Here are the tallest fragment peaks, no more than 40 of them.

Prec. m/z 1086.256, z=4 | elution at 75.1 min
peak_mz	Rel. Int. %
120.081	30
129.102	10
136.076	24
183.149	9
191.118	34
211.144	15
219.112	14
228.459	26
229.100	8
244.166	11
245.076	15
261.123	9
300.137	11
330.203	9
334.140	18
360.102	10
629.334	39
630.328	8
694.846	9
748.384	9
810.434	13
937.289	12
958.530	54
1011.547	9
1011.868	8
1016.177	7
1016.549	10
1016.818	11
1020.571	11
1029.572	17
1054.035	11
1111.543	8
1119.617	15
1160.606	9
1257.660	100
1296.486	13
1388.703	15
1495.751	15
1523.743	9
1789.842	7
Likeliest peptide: AFDEDEDDPYVPMRPGVATPLVSSSDYMPMAPQNVSASKK - 0.60
Precursor neutral mass: 4340.995 Da
Explained peaks: imm(F) (120.081), y1-H2O (129.102), imm(Y) (136.076), PL-CO internal (183.149), a2 (191.118), PL internal (211.144), b2 (219.112), PM internal (229.100), DE internal (245.076), PY internal (261.123), PMA internal (300.137), b3 (334.140), DED internal (360.102), y12²⁺ (629.334), y13²⁺ (694.846), y9 (958.530), y10-H2O (1011.547), y29³⁺ (1016.177), y10 (1029.572), y11 (1160.606), y12 (1257.660), b11 (1296.486), y13 (1388.703)

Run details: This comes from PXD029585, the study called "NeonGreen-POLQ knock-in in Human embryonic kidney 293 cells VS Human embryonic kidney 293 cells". The sample was sourced from Homo sapiens. Sample details: strain: HEK-293T; material: nuclear extract; extract: mNeonGreen-Trap immunoprecipitation. Proteolysis was carried out with trypsin. Fragment spectra were generated by HCD and measured on Orbitrap Exploris 480.